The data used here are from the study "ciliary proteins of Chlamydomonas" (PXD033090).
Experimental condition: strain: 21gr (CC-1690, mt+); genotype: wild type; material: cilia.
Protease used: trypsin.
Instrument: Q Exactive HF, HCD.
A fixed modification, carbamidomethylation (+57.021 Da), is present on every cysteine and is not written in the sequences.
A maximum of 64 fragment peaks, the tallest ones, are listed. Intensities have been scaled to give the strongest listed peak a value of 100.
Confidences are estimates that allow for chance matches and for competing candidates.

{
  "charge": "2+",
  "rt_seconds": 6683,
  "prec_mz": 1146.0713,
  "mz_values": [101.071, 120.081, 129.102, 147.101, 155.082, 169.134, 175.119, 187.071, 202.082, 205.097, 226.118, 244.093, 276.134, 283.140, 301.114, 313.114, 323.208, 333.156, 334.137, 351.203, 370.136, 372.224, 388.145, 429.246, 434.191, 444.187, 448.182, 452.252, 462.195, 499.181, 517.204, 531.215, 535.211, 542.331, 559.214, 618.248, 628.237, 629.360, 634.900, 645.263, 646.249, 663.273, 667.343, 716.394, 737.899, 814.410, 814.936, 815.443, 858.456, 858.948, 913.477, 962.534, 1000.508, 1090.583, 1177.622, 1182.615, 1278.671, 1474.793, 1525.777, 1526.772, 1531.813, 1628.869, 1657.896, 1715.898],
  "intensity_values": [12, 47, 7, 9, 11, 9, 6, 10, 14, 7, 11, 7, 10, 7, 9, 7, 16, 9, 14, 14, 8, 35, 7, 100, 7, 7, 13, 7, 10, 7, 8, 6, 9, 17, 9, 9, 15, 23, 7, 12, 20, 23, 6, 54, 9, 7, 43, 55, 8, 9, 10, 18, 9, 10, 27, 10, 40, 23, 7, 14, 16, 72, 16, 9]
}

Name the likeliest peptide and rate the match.
GAFGENSPGPVTSQFVSSIGPQK
ID confidence: very strong, 99%

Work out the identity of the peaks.
mz,ion
372.224,y3 +PQK
429.246,y4 +G
542.331,y5 +I
629.360,y6 +S
716.394,y7 +S
962.534,y9 +FV
1090.583,y10 +Q
1177.622,y11 +S
1278.671,y12 +T
1474.793,y14 +PV
737.899,y14 2+
1531.813,y15 +G
1628.869,y16 +P
814.936,y16 2+
1715.898,y17 +S
858.456,y17 2+
276.134,b3 +GAF
333.156,b4 +G
462.195,b5 +E
663.273,b7 +NS
129.102,y1-H2O
444.187,b5-H2O
559.214,b6-NH3
645.263,b7-H2O
646.249,b7-NH3
101.071,a2
155.082,int(PG)
187.071,int(GE)
202.082,int(NS)
205.097,int(FG)
226.118,int(PQ)
244.093,int(EN)
283.140,int(GPQ)
301.114,int(GEN)
334.137,int(FGE)
351.203,int(PGPV)
388.145,int(GENS)
448.182,int(FGEN)
452.252,int(PGPVT)
120.081,immonium F
815.443,y16 2+ 13C

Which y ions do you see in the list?
y3, y4, y5, y6, y7, y9, y10, y11, y12, y14, y15, y16 and y17.